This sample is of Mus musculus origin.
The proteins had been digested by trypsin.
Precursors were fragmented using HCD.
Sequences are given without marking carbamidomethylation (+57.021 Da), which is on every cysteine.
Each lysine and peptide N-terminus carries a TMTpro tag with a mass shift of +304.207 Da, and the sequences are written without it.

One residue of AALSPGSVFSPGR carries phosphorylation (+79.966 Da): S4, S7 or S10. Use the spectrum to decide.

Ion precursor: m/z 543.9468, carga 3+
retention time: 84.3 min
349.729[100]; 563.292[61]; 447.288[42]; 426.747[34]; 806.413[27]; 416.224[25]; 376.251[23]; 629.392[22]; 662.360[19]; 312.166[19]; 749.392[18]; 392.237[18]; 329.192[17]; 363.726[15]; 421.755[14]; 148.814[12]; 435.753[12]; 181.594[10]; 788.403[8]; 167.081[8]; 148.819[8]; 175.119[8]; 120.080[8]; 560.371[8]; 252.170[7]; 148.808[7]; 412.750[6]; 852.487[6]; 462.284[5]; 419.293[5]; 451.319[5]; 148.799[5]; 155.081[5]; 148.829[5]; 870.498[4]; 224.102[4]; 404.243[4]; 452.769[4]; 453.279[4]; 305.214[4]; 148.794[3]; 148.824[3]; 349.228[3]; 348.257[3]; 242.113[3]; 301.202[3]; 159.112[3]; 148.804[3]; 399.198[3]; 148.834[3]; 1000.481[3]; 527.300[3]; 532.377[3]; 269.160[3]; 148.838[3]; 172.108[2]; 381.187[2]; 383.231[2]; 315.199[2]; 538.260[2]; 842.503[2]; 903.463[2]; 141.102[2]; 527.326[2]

S4 fits y7 at 749.392, y8 at 806.413 and y9 at 903.463; the alternative, S7, fails to. y4 at 416.224, y5 at 563.292 and y8 at 806.413: consistent with S4, not with S10. The modification lies on S4, hence AALS[+79.9663]PGSVFSPGR.

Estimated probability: 0.99
Explained peaks:
- 120.080: F immonium
- 155.081: internal PG
- 175.119: y1
- 224.102: internal PGS-18
- 242.113: internal PGS
- 305.214: intact tag
- 312.166: y3-17
- 329.192: y3
- 348.257: a1
- 376.251: b1
- 399.198: y4-17
- 416.224: y4
- 419.293: a2
- 447.288: b2
- 532.377: a3
- 560.371: b3
- 563.292: y5
- 629.392: b4-98
- 662.360: y6
- 749.392: y7
- 788.403: y8-18
- 806.413: y8
- 870.498: b7-98
- 903.463: y9